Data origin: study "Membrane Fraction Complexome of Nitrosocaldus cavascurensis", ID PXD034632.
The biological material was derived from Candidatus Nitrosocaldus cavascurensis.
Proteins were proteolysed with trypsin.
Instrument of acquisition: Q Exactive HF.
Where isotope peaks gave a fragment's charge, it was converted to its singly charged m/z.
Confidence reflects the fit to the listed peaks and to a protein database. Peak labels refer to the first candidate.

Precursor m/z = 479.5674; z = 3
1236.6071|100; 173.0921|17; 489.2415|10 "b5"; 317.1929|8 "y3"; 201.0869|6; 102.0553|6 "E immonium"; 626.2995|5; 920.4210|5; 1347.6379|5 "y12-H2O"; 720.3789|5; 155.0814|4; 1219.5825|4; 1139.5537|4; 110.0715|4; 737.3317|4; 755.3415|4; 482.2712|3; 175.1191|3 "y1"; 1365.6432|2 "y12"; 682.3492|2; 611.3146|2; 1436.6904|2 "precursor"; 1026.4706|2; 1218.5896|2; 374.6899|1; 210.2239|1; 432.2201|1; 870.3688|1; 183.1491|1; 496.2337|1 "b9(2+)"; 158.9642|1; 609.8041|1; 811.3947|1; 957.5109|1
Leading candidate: AMTGKEIMEEAAR
Probability correct: 75%
Alternative assignments: ATMGKEIMEEAAR, probability 15%